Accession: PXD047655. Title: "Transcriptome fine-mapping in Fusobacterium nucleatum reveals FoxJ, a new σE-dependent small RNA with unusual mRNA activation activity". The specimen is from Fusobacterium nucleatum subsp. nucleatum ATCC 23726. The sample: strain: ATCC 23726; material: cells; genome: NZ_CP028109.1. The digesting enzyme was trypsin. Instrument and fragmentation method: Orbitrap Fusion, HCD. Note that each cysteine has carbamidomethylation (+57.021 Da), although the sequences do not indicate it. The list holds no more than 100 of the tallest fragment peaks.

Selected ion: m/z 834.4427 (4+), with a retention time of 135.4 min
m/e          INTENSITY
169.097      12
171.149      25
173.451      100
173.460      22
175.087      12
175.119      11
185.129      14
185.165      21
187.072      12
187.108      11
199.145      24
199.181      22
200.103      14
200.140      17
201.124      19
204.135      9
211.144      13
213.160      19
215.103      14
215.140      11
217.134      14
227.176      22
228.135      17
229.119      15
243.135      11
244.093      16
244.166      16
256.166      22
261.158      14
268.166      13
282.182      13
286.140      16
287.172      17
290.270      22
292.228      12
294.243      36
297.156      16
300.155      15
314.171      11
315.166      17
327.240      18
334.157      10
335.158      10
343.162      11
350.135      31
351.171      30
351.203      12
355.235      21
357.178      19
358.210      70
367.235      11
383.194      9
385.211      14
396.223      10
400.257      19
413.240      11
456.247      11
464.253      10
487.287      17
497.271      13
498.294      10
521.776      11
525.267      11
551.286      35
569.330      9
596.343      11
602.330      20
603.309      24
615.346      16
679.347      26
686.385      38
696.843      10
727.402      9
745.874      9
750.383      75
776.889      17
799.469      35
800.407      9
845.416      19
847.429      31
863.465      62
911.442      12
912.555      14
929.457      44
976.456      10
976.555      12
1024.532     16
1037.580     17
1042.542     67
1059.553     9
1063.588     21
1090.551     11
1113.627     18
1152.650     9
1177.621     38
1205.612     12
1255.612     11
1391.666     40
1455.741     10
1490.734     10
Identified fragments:
171.149  a2
199.145  b2
244.093  int ADG
256.166  b3
286.140  int ADV
287.172  y3-CH4SO
297.156  int NSL-H2O
300.155  int LAD
314.171  int DVV
315.166  int NSL
327.240  a4
343.162  int ADGV
350.135  int YAD
351.171  y3
355.235  b4
357.178  int LADG
385.211  int ADVV
400.257  y4-CH4SO
413.240  int ILAD
464.253  y4
487.287  y5-CH4SO
551.286  y5
596.343  b7-H2O
615.346  y6-CH4SO
679.347  y6
686.385  y7-CH4SO
750.383  y7
799.469  y8-CH4SO
800.407  b9
863.465  y8
911.442  b10-H2O
912.555  y9-CH4SO
929.457  b10
976.555  y9
1024.532  b11-H2O
1042.542  b11
1063.588  y10
1113.627  y11-CH4SO
1177.621  y11
1205.612  b12
1391.666  b14
1490.734  b15
Best match: VVGVSATGEELYADVVILADGVNSLLAQSLGM[Oxidation]K 0.98
Chemical formula: C146H244N36O50S; Theoretical neutral mass: 3333.7378 Da; Bonds covered: 18 of 32; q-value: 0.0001; Protein match: FAD dependent oxidoreductase (fixC, D5REM2); Protein positions: 142-174; Organism: Fusobacterium nucleatum; Precursor neutral mass: 3333.742 Da